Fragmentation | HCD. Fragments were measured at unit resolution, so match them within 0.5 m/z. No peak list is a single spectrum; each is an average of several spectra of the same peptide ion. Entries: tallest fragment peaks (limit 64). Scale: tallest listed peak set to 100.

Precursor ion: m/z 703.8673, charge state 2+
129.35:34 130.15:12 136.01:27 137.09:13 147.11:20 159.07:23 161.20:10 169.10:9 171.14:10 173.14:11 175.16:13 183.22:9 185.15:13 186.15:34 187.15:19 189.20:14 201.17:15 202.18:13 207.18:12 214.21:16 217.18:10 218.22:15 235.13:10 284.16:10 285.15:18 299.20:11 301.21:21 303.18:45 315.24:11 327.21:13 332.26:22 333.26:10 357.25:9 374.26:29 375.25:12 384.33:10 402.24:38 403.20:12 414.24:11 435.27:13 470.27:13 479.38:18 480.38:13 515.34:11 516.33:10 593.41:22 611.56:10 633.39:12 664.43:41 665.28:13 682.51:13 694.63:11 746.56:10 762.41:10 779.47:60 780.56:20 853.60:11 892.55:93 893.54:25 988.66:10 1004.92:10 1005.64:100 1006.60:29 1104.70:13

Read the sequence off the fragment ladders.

In neutral form, the 2+ precursor at m/z 703.8673 has a mass of 1405.720 Da.

Here is the y series, read from the C-terminus and starting from water plus a proton (19.018):
y1 147.11: +128.09 = K/Q
y2 218.22: +71.11 = A
y3 332.26: +114.04 = N
y4 479.38: +147.12 = F
y5 593.41: +114.03 = N
y6 664.43: +71.02 = A
y7 779.47: +115.04 = D
y8 892.55: +113.08 = L/I
y9 1005.64: +113.09 = L/I
y10 1104.70: +99.06 = V
Mass difference, last y ion to MH+: 302.03 = residues not identified by this step

b-ion ladder, read starting at the N-terminus, from a single proton (1.007):
b2 189.20: +188.19 = perhaps G + M, or S + T (order unknown)
b3 303.18: +113.98 = N
b4 402.24: +99.06 = V
b5 515.34: +113.10 = L/I

These steps get as far as {188.19}NVLLDANFNA(K/Q), leaving the gaps open. I and L are not distinguished.

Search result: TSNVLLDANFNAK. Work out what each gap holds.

Gap 188.19 -> TS (188.080)
Calculated mass 1405.720 Da; observed 1405.720 Da.

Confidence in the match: very strong
What each peak is: 1005.64 -> y9, 892.55 -> y8, 779.47 -> y7, 303.18 -> b3, 664.43 -> y6, 402.24 -> b4, 374.26 -> a4, 1006.60 -> y9 13C, 893.54 -> y8 13C, 332.26 -> y3, 593.41 -> y5, 147.11 -> y1, 780.56 -> y7 13C, 479.38 -> y4, 285.15 -> b3-H2O, 218.22 -> y2, 201.17 -> y2-NH3, 189.20 -> b2, 1104.70 -> y10, 665.28 -> y6 13C, 403.20 -> b4 13C, 315.24 -> y3-NH3, 515.34 -> b5, 384.33 -> b4-H2O, 171.14 -> b2-H2O, 762.41 -> y7-NH3, 161.20 -> a2